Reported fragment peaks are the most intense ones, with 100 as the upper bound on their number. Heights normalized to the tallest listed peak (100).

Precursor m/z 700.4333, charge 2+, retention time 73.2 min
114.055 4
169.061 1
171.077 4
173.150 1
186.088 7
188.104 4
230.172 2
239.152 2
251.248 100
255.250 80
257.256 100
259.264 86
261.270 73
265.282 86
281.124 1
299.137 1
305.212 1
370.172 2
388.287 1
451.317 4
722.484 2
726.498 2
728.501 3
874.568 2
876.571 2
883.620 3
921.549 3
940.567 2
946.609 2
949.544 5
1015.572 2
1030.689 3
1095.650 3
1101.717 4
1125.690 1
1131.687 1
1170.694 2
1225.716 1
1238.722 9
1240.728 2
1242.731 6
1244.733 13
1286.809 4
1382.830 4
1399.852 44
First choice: [Acetyl]-AGQAFK[TMTpro]K[TMTpro]
Confidence in the match: 90%
Modifications: acetylation on the N-terminus, a TMTpro tag on K6 and a TMTpro tag on K7
Elemental formula: C52[13C]14H108N12[15N]4O16
Calculated mass: 1398.8480 Da
Precursor error: +2.9 ppm
Explained intensity: 12%
Bonds covered: 6 of 6
What each peak is: b1 114.055; b2 171.077; b3-H2O 281.124; b3 299.137; tag ion 305.212; b4 370.172; y1 451.317; y2 883.620; a6 921.549; b6 949.544; y3 1030.689; y4 1101.717; y6 1286.809; prec 1399.852

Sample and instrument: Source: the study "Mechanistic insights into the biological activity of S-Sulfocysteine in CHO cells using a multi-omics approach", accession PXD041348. Origin (species): Cricetulus griseus. The sample: run type: fraction series; strain: CHO-K1 GS; material: cells; extract: tryptic peptides, high pH reversed-phase fraction; fraction: fraction 3. Enzyme: trypsin. MS instrument: timsTOF Pro.